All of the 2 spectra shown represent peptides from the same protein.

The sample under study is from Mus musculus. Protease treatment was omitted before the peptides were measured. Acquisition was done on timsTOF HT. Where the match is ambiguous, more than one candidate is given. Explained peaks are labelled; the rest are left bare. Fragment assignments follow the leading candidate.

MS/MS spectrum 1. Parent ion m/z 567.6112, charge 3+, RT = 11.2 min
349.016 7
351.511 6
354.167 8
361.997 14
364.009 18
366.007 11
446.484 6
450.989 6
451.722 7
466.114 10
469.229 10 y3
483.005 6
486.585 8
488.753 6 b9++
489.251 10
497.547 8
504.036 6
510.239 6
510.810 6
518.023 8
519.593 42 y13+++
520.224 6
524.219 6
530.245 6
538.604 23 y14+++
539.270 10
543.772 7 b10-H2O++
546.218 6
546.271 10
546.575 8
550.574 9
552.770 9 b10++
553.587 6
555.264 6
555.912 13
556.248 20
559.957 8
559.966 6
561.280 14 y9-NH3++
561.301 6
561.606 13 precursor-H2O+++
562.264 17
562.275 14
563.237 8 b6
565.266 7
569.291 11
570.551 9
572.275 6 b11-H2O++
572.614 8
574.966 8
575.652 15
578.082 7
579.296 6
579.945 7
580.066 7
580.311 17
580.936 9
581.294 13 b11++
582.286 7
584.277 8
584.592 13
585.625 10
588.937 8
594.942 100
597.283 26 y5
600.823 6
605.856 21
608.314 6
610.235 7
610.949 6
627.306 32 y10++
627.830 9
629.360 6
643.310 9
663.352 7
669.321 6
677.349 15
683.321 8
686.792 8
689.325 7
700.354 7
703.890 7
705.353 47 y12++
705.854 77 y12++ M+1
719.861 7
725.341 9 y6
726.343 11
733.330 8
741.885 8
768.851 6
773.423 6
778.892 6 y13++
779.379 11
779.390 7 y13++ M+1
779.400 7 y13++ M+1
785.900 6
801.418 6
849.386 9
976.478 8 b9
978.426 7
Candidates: {"SGFGVDREKQGAMYR": "99%"}

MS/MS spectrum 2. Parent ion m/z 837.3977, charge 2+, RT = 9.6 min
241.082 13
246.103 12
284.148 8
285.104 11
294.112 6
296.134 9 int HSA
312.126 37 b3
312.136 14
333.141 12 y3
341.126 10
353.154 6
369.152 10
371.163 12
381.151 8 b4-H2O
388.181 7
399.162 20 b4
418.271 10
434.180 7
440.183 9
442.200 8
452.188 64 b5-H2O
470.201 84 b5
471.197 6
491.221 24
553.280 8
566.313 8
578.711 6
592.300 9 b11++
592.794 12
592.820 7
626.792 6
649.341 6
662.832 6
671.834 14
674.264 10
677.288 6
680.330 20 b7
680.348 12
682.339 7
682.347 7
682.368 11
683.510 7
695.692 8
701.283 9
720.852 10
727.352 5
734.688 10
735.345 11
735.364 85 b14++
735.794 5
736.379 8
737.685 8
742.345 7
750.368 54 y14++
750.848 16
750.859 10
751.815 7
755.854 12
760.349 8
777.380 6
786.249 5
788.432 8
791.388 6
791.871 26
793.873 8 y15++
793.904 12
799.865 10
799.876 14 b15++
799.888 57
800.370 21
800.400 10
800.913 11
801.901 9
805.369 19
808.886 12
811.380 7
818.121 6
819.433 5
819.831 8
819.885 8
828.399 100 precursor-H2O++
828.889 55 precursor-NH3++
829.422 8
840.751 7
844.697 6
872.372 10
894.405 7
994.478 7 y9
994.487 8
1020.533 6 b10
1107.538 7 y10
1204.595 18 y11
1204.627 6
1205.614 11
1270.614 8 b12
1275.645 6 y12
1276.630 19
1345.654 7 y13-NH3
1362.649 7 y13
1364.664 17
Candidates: {"SSHSAPIRPSYSAQEG": "99%"}

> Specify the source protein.
Tensin-1 (Tns1, E9Q0S6).